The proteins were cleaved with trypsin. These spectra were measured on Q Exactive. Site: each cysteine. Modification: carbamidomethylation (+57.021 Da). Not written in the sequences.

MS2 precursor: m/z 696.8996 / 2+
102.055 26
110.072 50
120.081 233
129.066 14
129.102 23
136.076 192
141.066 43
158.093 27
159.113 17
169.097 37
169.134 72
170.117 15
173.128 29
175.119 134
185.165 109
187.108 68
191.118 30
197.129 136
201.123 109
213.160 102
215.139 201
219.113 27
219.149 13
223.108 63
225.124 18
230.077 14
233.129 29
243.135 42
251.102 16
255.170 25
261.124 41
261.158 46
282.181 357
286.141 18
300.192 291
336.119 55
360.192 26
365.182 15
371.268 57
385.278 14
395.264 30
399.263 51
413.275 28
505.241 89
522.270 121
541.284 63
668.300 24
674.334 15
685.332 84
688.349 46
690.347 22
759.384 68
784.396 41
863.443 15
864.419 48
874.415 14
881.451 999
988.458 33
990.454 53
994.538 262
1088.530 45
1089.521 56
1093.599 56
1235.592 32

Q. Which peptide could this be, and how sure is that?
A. VSLVLPVYPYSR
Probability correct: 0.99
Other possibilities: none close

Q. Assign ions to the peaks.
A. 175.119 (y1) | 522.270 (y4) | 685.332 (y5) | 784.396 (y6) | 881.451 (y7) | 994.538 (y8) | 1093.599 (y9) | 187.108 (b2) | 300.192 (b3) | 399.263 (b4) | 158.093 (y1-NH3) | 505.241 (y4-NH3) | 668.300 (y5-NH3) | 863.443 (y7-H2O) | 864.419 (y7-NH3) | 169.097 (b2-H2O) | 282.181 (b3-H2O) | 159.113 (a2) | 371.268 (a4) | 169.134 (internal PV-CO) | 173.128 (internal SL-CO) | 185.165 (internal LV-CO) | 197.129 (internal PV) | 201.123 (internal SL) | 213.160 (internal LV) | 223.108 (internal YS-CO) | 233.129 (internal YP-CO) | 251.102 (internal YS) | 261.124 (internal YP) | 360.192 (internal PVY) | 413.275 (internal SLVL) | 136.076 (Imm-Y)

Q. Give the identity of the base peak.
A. m/z: 881.451 | Ion: y7 | Description: the last 7 residues (PVYPYSR), charge 1+